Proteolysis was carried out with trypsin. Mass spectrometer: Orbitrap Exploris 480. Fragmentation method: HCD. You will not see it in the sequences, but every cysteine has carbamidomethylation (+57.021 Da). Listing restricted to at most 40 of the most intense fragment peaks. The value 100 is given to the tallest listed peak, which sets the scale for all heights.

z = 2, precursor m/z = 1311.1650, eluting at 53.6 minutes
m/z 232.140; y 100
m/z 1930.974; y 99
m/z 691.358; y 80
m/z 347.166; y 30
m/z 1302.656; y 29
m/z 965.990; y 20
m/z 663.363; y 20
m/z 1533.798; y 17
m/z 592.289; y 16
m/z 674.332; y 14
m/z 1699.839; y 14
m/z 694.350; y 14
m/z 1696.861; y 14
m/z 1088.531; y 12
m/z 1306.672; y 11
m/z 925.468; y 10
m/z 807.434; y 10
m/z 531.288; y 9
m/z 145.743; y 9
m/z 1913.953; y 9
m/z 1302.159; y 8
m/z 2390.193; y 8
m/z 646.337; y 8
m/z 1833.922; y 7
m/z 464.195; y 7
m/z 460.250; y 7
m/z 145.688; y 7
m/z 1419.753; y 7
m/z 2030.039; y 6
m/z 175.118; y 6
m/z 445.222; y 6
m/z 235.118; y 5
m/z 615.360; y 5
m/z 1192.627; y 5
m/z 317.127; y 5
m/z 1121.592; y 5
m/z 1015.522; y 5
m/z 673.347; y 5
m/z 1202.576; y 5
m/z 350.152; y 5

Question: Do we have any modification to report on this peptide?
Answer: Yes, list deamidation on N21.

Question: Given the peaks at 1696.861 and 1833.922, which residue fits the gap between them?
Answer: Gap: 137.061 | Match: histidine (H) | Residue mass: 137.059

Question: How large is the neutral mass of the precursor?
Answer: Computed: 2620.315 Da. Method: (m/z − 1.00728) × 2.

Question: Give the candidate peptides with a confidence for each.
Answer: KNAMFVPHYNLNANSIIYALN[Deamidated]GR (confident, 99%)

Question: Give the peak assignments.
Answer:
  175.118 y1+
  232.140 y2+
  347.166 y3+
  460.250 y4+
  531.288 y5+
  694.350 y6+
  807.434 y7+
  1121.592 y10+
  1192.627 y11+
  1306.672 y12+
  1419.753 y13+
  1533.798 y14+
  1696.861 y15+
  1833.922 y16+
  1930.974 y17+
  965.990 y17++
  2030.039 y18+
  1015.522 y18++
  445.222 b4+
  592.289 b5+
  691.358 b6+
  925.468 b8+
  1088.531 b9+
  1202.576 b10+
  2390.193 b21+
  1913.953 y17-NH3+
  673.347 b6-H2O+
  674.332 b6-NH3+
  663.363 a6+
  1302.159 p-H2O++
  1302.656 p-NH3++
  235.118 internal PH
  317.127 internal NAM
  350.152 internal AMF
  464.195 internal NAMF

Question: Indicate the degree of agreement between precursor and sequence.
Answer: -2.5 ppm, based on a calculated m/z of 1311.1683.

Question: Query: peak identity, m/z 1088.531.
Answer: What appears at m/z 1088.531 is b9+, namely the first 9 residues (KNAMFVPHY), charge 1+.

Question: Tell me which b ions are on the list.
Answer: b4, b5, b6, b8, b9, b10 and b21.